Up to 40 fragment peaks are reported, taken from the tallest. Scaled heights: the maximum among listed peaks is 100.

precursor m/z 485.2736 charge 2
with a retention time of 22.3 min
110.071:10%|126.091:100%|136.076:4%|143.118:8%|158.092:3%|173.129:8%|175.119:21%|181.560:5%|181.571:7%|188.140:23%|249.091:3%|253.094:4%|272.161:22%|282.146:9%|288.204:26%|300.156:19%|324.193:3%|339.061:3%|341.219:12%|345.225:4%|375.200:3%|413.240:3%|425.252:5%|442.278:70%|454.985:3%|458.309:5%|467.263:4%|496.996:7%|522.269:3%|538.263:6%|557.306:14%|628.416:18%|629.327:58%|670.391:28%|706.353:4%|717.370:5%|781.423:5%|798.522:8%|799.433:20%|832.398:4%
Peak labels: 175.119 -> y1 +R | 345.225 -> y2 +K(ac) | 442.278 -> y3 +P | 557.306 -> y4 +D | 670.391 -> y5 +I | 799.433 -> y6 +E | 300.156 -> b2 +K(ac)E | 413.240 -> b3 +I | 158.092 -> y1-NH3 | 425.252 -> y3-NH3 | 781.423 -> y6-H2O | 282.146 -> b2-H2O | 143.118 -> a1 | 272.161 -> a2 | 126.091 -> Imm-K(ac)-NH3
Peptide matches:
  K(ac)EIDPK(ac)R (confidence 90%)
PTMs: acetylation on K1 and acetylation on K6
Molecular formula: C42H72N12O14
Precursor mass error: +3.7 ppm
Bond coverage: 6 of 6
Observed mass: 968.533 Da
Residues the ladder does not order: none

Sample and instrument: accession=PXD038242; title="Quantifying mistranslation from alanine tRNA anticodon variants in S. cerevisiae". Sample organism: Saccharomyces cerevisiae. Recorded for this sample: material: cells; medium: medium lacking leucine and uracil. Protease: trypsin. Instrument: Orbitrap Eclipse, HCD.